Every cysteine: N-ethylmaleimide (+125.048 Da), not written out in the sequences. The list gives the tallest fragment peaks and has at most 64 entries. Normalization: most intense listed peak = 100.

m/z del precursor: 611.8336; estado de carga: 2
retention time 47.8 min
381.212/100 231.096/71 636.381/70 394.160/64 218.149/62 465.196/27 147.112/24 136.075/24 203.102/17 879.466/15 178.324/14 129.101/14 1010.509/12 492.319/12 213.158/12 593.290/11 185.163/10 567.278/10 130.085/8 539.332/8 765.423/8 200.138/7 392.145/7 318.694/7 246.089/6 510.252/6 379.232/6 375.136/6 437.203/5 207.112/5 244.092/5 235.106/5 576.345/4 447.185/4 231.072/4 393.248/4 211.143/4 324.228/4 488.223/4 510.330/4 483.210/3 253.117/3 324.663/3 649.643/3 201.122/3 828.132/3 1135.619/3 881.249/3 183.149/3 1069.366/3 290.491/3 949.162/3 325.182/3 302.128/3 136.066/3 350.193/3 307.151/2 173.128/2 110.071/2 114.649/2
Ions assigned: 185.163 is a2; 213.158 is b2; 318.694 is y6(2+); 539.332 is y5; 636.381 is y6; 765.423 is y7; 879.466 is y8; 1010.509 is y9
Candidate: VLMNEPPPGIR
Probability: 0.98
Mods: none
Calculated mass: 1221.6540 Da
Bonds covered: 5 of 10
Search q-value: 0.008
Observed mass: 1221.653 Da

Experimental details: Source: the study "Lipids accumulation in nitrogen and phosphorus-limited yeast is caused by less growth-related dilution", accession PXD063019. Species listed for the study: Yarrowia lipolytica and Rhodotorula toruloides. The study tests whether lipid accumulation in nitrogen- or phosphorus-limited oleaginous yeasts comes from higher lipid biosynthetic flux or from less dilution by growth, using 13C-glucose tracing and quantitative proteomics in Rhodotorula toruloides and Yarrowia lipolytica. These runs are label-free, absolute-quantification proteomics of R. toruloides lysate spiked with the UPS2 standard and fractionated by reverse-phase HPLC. The digest was prepared with trypsin. The method of fragmentation was HCD.